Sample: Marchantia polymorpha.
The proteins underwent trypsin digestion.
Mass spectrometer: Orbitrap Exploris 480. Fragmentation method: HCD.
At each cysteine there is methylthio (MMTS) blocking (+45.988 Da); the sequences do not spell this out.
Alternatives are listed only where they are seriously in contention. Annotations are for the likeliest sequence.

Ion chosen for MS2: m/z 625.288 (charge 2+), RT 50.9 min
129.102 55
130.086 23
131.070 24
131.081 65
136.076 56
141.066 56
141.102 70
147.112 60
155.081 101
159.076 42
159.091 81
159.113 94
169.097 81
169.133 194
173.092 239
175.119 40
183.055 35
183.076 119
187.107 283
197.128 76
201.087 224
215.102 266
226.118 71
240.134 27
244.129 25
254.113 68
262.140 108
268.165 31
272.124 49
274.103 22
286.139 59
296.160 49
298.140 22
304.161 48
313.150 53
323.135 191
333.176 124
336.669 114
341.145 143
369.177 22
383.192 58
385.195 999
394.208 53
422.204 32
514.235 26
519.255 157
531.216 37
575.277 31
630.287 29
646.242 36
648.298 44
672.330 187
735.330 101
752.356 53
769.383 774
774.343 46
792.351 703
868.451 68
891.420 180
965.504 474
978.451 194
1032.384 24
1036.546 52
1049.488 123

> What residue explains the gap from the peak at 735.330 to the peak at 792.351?
The gap equals 57.021 and corresponds to glycine (G), which has a residue mass of 57.021.

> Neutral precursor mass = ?
Taking the proton mass 1.00728 off the m/z and then multiplying by 2 gives 1248.561 Da.

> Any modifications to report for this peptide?
No.

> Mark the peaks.
147.112 [y(1) +K]; 262.140 [y(2) +D]; 333.176 [y(3) +A]; 519.255 [y(4) +W]; 648.298 [y(5) +E]; 735.330 [y(6) +S]; 792.351 [y(7) +G]; 891.420 [y(8) +V]; 978.451 [y(9) +S]; 1049.488 [y(10) +A]; 201.087 [b(2) +EA]; 272.124 [b(3) +A]; 129.102 [y(1)-H2O]; 130.086 [y(1)-NH3]; 630.287 [y(5)-H2O]; 774.343 [y(7)-H2O]; 183.076 [b(2)-H2O]; 254.113 [b(3)-H2O]; 341.145 [b(4)-H2O]; 173.092 [a(2)]; 244.129 [a(3)]; 274.103 [GSE internal]; 159.091 [immonium W]

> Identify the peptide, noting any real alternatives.
1. EAASVGSEWADK 0.99
Looks chimeric with: DVAPVPPAAEER, charge 2, m/z 625.82; its peaks: 175.119 [y(1)]; 215.102 [b(2)]; 286.139 [b(3)]; 304.161 [y(2)]; 383.192 [b(4)]; 575.277 [y(5)]; 672.330 [y(6)]; 769.383 [y(7)]; 868.451 [y(8)]; 965.504 [y(9)]; 1036.546 [y(10)]